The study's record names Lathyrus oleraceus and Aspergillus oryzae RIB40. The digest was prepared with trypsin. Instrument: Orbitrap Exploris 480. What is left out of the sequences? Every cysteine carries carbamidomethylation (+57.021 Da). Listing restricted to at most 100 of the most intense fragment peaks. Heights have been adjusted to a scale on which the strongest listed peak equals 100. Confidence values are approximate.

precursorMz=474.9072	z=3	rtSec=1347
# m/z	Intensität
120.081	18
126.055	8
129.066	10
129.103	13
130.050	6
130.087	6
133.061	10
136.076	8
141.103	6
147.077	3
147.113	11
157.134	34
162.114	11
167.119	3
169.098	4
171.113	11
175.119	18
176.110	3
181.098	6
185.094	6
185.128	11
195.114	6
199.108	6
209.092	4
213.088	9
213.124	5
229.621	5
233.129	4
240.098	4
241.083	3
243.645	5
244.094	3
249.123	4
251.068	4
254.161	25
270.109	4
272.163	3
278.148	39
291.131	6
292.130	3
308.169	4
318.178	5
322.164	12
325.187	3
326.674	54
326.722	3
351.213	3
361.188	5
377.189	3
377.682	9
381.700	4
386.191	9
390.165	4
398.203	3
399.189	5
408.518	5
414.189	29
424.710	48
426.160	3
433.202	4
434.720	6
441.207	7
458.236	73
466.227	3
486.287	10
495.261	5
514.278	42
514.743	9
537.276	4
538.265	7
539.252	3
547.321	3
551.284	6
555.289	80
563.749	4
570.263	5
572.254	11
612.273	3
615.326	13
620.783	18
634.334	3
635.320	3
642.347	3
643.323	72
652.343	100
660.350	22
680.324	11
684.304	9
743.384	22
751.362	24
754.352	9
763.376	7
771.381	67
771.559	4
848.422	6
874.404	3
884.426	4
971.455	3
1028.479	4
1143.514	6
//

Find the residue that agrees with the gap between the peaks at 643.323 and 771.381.
The difference is 128.058, which corresponds to glutamine (Q), residue mass 128.059.

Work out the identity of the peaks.
175.119 [y1], 361.188 [y3], 181.098 [y3²⁺], 458.236 [y4], 229.621 [y4²⁺], 555.289 [y5], 278.148 [y5²⁺], 652.343 [y6], 326.674 [y6²⁺], 254.161 [b2], 351.213 [b3], 176.110 [b3²⁺], 514.278 [b4], 643.323 [b5], 322.164 [b5²⁺], 771.381 [b6], 386.191 [b6²⁺], 434.720 [b7²⁺], 441.207 [y4-NH3], 537.276 [y5-H2O], 538.265 [y5-NH3], 634.334 [y6-H2O], 635.320 [y6-NH3], 763.376 [y7-NH3], 381.700 [y7-H2O²⁺], 754.352 [b6-NH3], 377.189 [b6-H2O²⁺], 377.682 [b6-NH3²⁺], 551.284 [b10-H2O²⁺], 615.326 [a5], 743.384 [a6], 167.119 [internal PP-CO], 195.114 [internal PP], 390.165 [internal PYE], 136.076 [imm Y]

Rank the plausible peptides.
RPPYEQPPPGER, 0.99

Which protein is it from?
DNA, SC011 (AO090011000139, Q2U177, Aspergillus oryzae), residues 98 to 109.

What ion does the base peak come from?
The annotation at m/z 652.343 is y6, which stands for the last 6 residues (PPPGER), charge 1+.

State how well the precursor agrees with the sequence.
The theoretical value, m/z 474.9090, yields a relative error of -3.8 ppm.